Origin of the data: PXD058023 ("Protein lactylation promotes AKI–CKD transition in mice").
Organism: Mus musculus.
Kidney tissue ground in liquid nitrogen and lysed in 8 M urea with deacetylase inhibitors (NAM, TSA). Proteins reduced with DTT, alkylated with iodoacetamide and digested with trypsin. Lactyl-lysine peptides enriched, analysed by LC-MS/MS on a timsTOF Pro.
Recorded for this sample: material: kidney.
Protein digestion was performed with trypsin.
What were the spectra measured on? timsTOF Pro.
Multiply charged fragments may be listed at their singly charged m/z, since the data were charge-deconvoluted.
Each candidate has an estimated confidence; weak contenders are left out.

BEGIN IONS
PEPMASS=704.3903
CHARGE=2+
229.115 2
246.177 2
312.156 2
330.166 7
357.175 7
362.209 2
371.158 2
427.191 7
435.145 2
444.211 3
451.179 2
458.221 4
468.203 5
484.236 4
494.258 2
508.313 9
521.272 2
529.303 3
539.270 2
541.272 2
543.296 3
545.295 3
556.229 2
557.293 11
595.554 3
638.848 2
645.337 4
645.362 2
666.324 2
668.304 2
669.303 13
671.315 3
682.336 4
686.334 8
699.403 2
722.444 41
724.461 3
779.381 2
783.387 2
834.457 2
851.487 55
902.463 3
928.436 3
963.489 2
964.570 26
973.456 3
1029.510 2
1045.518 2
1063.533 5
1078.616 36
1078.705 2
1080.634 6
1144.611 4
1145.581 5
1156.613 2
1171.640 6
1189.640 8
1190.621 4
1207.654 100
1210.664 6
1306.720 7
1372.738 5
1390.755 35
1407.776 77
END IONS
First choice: TVENLEK[hydroxyisobutyryl]YVVK (confidence 0.90)
Mods: hydroxyisobutyrylation on K7; Molecular formula: C64H106N14O21; Theoretical neutral mass: 1406.7657 Da; Precursor mass error: +0.2 ppm; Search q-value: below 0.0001; From protein: Cytosolic purine 5'-nucleotidase (Nt5c2, Q3V1L4); Species: Mus musculus; Precursor neutral mass: 1406.766 Da; Order not shown by the fragments: V9-K11
Fragment annotation: y9 at 1207.654 | parent at 1407.776 | y6 at 851.487 | y5 at 722.444 | y8 at 1078.616 | y7 at 964.570 | b6-NH3 at 669.303 | b5 at 557.293 | y4 at 508.313 | y9-H2O at 1189.640 | b6 at 686.334 | y10 at 1306.720 | int ENL at 357.175 | b3 at 330.166 | b9-NH3 at 1145.581 | b8 at 1063.533 | y9-NH3 at 1190.621 | b4 at 444.211 | b8-H2O at 1045.518 | y6-NH3 at 834.457 | b3-H2O at 312.156 | int YVV at 362.209